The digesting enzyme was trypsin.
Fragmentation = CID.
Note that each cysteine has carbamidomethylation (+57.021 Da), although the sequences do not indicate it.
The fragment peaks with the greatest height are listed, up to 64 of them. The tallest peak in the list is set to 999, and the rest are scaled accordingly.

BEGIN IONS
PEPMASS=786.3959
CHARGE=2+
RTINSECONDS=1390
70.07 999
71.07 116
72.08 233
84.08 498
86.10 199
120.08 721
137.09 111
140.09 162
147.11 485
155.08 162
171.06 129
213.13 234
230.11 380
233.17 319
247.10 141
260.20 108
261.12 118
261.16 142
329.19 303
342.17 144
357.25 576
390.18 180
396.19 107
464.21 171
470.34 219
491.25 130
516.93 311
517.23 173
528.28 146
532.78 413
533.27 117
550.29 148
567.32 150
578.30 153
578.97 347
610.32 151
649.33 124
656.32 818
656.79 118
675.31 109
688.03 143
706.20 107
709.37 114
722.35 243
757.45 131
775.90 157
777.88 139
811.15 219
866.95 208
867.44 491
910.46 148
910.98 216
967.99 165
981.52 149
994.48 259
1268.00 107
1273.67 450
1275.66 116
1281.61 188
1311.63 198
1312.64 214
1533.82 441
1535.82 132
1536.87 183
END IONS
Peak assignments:
y1: 147.11
y3: 357.25
y4: 470.34
y10: 994.48
y13: 1311.63
y13^2: 656.32
b2: 261.16
b5: 578.30
b6: 649.33
a2: 233.17
parent-NH3^2: 777.88
immonium P: 70.07
immonium K-NH3: 84.08
immonium L/I: 86.10
immonium F: 120.08
y13 13C: 1312.64
Candidates: {"FLPGYAAGASELPLK, carrying a potassium ion in place of a proton (+37.956 Da) at an undetermined site": "low"}
Precursor neutral mass: 1570.777 Da